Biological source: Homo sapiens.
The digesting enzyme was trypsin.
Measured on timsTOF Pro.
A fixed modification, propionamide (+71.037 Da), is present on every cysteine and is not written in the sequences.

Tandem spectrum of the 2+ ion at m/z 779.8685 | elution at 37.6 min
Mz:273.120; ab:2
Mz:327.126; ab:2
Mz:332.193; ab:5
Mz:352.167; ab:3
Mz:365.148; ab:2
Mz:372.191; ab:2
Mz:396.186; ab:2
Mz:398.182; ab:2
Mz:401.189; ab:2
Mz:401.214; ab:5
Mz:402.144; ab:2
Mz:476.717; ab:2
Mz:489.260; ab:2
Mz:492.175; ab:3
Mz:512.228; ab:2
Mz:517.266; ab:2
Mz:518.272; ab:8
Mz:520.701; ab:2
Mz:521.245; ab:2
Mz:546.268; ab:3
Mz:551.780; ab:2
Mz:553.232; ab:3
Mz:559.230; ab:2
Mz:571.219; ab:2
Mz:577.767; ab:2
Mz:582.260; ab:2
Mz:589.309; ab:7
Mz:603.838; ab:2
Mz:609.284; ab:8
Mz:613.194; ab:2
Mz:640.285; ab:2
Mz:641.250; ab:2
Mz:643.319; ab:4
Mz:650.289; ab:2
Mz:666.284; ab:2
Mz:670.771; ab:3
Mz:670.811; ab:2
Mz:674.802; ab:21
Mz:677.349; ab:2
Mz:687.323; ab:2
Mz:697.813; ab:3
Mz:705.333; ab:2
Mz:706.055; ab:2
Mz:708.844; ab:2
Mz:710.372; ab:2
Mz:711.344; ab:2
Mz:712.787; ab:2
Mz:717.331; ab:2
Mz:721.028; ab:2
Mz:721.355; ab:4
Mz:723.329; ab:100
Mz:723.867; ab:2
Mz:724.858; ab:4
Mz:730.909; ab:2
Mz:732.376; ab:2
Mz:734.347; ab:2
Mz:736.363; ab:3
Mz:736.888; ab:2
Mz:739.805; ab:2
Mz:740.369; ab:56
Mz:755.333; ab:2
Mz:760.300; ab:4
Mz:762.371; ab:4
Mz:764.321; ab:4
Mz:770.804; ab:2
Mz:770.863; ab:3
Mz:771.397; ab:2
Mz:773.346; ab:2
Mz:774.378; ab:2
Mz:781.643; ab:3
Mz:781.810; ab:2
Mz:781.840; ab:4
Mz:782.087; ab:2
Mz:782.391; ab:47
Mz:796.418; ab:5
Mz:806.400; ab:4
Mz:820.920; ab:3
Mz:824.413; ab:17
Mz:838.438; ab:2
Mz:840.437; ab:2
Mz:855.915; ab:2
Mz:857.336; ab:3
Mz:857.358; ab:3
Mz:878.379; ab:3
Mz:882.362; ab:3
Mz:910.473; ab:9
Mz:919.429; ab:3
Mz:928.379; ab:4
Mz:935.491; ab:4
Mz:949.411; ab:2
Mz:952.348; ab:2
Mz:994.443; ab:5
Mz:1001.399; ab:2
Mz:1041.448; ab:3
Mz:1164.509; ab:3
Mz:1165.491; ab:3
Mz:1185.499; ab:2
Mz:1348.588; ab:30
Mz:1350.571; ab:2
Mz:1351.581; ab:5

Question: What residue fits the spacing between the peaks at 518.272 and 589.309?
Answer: Peak-to-peak difference 71.037; matches alanine (A), residue mass 71.037.

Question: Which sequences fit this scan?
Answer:
1. LPPSSQACDAWAGGK (confidence 0.99)

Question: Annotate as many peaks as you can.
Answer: 332.193 y4 | 518.272 y5 | 589.309 y6 | 666.284 y13-NH3++ | 674.802 y13++ | 723.329 y14++ | 770.863 precursor-H2O++ | 878.379 y8 | 949.411 y9 | 1164.509 y11 | 1348.588 y13

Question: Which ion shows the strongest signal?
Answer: Ion: y14++. m/z: 723.329. Corresponds to the last 14 residues (PPSSQACDAWAGGK), charge 2+.

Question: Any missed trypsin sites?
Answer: Zero.

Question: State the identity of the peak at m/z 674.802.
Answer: m/z 674.802 corresponds to y13++, i.e. the last 13 residues (PSSQACDAWAGGK), charge 2+.